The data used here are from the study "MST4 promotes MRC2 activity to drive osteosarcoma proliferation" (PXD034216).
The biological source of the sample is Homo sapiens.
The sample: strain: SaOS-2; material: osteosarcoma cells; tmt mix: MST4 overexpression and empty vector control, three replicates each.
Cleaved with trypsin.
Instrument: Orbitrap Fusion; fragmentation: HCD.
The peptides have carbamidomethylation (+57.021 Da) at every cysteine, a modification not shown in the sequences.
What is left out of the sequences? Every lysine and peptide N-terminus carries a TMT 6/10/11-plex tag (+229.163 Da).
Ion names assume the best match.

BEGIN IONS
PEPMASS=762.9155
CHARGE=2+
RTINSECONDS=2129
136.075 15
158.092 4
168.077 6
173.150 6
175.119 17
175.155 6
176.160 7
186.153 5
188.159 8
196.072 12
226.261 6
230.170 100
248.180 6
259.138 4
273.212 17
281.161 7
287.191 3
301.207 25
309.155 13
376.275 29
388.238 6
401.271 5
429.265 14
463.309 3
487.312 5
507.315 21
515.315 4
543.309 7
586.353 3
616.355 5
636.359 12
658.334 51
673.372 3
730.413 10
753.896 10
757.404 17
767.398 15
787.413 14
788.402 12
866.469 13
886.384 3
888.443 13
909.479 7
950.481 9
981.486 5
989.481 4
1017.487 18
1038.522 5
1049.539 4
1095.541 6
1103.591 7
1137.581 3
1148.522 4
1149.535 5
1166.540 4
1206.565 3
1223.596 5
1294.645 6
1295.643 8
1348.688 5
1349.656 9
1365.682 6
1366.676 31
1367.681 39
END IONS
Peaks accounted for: 136.08 Imm-Y, 158.09 y1-NH3, 175.12 y1, 230.17 cleaved tag, 259.14 y2-NH3, 287.19 b1, 388.24 b2, 487.31 b3, 616.36 b4, 673.37 b5, 753.90 prec-H2O 2+, 787.41 b6, 909.48 y8, 950.48 b7, 1038.52 y9, 1049.54 b8, 1137.58 y10
Candidate: GTVEGNYVSLTR, near certain, 99%
Calculated mass: 1523.8147 Da; Precursor mass error: +1.2 ppm; Backbone bonds with an ion: 9 of 11; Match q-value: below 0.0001; Protein: Retinoblastoma-like protein 2 (RBL2, Q08999); Organism: Homo sapiens; Measured neutral mass: 1523.816 Da; Order taken from the database: S9-T11